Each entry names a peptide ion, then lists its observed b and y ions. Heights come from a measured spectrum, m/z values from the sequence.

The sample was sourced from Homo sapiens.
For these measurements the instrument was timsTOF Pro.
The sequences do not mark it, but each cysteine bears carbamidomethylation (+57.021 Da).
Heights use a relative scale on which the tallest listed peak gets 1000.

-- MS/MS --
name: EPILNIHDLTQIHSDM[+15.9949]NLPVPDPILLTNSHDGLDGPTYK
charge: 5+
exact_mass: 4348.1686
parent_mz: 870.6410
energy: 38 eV
(310.176;689) (y2)
(508.277;424) (y4)
(565.298;591) (y5)
(652.299;689) (y12++)
(680.325;470) (y6)
(680.398;174) (b6)
(759.365;492) (y14++)
(762.912;841) (b13++)
(815.907;530) (y15++)
(850.430;614) (y8)
(872.449;530) (y16++)
(920.976;1000) (y17++)
(937.459;788) (b16++)
(965.457;561) (y9)
(978.489;583) (y18++)
(994.481;864) (b17++)
(1027.016;68) (y19++)
(1051.023;515) (b18++)
(1099.549;765) (b19++)
(1149.083;568) (b20++)
(1189.548;197) (y11)
(1238.640;402) (y23++)
(1517.723;348) (y14)

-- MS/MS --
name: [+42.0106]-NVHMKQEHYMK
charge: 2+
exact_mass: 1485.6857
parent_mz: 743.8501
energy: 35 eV
(393.188;677) (b3)
(652.324;576) (b5)
(707.318;909) (y5)
(780.382;1000) (b6)
(835.377;657) (y6)
(909.425;990) (b7)
(1094.512;394) (y8)

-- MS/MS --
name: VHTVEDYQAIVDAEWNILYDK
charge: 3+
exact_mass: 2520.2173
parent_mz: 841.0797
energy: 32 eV
(237.135;203) (b2)
(262.140;272) (y2)
(338.182;105) (b3)
(422.695;338) (b7++)
(425.203;376) (y3)
(437.251;23) (b4)
(476.250;122) (y7++)
(486.725;496) (b8++)
(522.243;1000) (b9++)
(538.287;729) (y4)
(540.772;239) (y8++)
(566.293;271) (b5)
(576.290;248) (y9++)
(578.785;729) (b10++)
(628.320;434) (b11++)
(633.804;222) (y10++)
(651.371;137) (y5)
(681.320;378) (b6)
(683.338;229) (y11++)
(685.833;387) (b12++)
(721.352;194) (b13++)
(739.880;158) (y12++)
(765.414;256) (y6)
(775.398;359) (y13++)
(785.873;188) (b14++)
(839.428;248) (y14++)
(844.384;322) (b7)
(878.912;143) (b15++)
(920.959;180) (y15++)
(935.934;192) (b16++)
(951.493;366) (y7)
(972.442;352) (b8)
(978.473;333) (y16++)
(992.476;417) (b17++)
(1043.479;515) (b9)
(1049.018;322) (b18++)
(1080.536;224) (y8)
(1130.550;118) (b19++)
(1143.052;113) (y19++)
(1151.573;218) (y9)
(1156.563;199) (b10)
(1188.063;133) (b20++)
(1255.632;105) (b11)
(1266.600;190) (y10)
(1365.668;162) (y11)
(1441.696;117) (b13)
(1478.753;267) (y12)
(1549.790;38) (y13)
(1570.738;105) (b14)

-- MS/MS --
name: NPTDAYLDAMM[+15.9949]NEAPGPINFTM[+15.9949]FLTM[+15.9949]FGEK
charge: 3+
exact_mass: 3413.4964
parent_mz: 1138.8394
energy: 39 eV
(333.177;472) (y3)
(480.245;732) (y4)
(627.281;993) (y5)
(662.278;387) (b6)
(749.341;950) (y12++)
(775.362;824) (b7)
(966.965;493) (y17++)
(1031.487;1000) (y18++)